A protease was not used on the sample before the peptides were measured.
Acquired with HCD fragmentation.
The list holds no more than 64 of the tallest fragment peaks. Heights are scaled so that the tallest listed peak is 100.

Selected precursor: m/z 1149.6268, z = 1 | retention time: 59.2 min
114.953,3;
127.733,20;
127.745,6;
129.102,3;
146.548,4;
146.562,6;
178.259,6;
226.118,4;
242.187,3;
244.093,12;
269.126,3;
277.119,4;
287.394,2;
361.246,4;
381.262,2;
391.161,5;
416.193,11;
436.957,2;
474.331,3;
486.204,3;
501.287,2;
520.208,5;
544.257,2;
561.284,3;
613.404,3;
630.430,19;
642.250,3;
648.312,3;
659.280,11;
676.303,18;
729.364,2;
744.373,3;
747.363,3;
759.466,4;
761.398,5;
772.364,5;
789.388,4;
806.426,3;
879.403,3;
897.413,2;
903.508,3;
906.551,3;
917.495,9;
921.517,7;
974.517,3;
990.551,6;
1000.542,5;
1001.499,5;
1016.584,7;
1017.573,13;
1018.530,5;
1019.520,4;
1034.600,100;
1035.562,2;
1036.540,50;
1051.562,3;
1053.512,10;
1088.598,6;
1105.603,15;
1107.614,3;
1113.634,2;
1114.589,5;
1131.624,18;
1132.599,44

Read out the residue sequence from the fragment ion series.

A neutral mass of 1148.620 Da follows from the precursor at m/z 1149.6268 with charge 1+.

y ladder, read from the C-terminal end, beginning with water plus a proton (19.018):
y ion 361.246: +342.228 = a gap (residues unknown)
y ion 474.331: +113.085 = L/I
y ion 630.430: +156.099 = R
y ion 759.466: +129.036 = E
y ion 906.551: +147.085 = F
y ion 1034.600: +128.049 = Q
How far from the last y ion to MH+? 115.03 = D

Start at 1.007 (a proton) and follow the b series from the N-terminus:
b2 244.093: +243.086 = a gap that fits D + Q, or E + N, or G + W (order open)
b3 391.161: +147.068 = F
b4 520.208: +129.047 = E
b5 676.303: +156.095 = R
b6 789.388: +113.085 = L/I
b7 917.495: +128.107 = K
b8 1018.530: +101.035 = T
From: last b ion; to: whole peptide (MH+ - H2O); difference: 113.09 = L/I

Peptide matched to the spectrum: DQFERIKTL, computed mass 1148.619 Da. The steps do not tell L from I, so the letters chosen there are not shown by the ladders.

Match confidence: 0.99
Peak labels: {"y3": 361.246, "y4": 474.331, "y5": 630.430, "y6": 759.466, "y7": 906.551, "y8": 1034.600, "b2": 244.093, "b3": 391.161, "b4": 520.208, "b5": 676.303, "b6": 789.388, "b7": 917.495, "b8": 1018.530, "y5-NH3": 613.404, "y8-H2O": 1016.584, "y8-NH3": 1017.573, "b5-NH3": 659.280, "b6-NH3": 772.364, "b8-NH3": 1001.499, "a5": 648.312, "a6": 761.398, "precursor-H2O": 1131.624, "precursor-NH3": 1132.599, "int. IK": 242.187, "int. FE": 277.119}